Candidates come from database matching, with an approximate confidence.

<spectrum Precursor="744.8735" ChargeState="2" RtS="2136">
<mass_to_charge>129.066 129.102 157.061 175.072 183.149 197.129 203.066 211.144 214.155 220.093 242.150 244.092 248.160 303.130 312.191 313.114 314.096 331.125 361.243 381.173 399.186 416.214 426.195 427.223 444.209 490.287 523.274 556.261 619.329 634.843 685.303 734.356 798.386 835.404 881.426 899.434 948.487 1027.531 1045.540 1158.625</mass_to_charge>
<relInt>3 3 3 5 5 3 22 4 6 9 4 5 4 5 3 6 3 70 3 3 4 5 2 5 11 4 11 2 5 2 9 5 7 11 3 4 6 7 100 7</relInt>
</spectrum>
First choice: SDQLPLTDEELTK
Match probability: 99%
Lower-ranked matches: none in contention
Elemental formula: C63H105N15O26
Backbone bonds with an ion: 10 of 12
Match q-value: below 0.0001
Protein's organism: Myxococcus xanthus
Measured neutral mass: 1487.732 Da
Order taken from the database: S1-D2, T12-K13
Explained peaks: 129.102 (y1-H2O), 175.072 (a2), 183.149 (internal LP-CO), 203.066 (b2), 211.144 (internal LP), 214.155 (internal QL-CO), 242.150 (internal QL), 244.092 (internal DQ), 248.160 (y2), 303.130 (a3), 312.191 (internal PLT), 313.114 (b3-H2O), 314.096 (b3-NH3), 331.125 (b3), 361.243 (y3), 416.214 (a4), 426.195 (b4-H2O), 444.209 (b4), 490.287 (y4), 523.274 (y9^2), 556.261 (internal PLTDE), 619.329 (y5), 634.843 (y11-H2O^2), 685.303 (internal PLTDEE), 734.356 (y6), 835.404 (y7), 948.487 (y8), 1027.531 (y9-H2O), 1045.540 (y9), 1158.625 (y10)

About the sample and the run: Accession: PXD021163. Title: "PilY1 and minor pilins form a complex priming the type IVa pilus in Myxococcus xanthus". Source species: Myxococcus xanthus DK 1622. Conditions of this sample: strain: DK1622 derivative. Proteolysis: trypsin. Spectrometer: Q Exactive.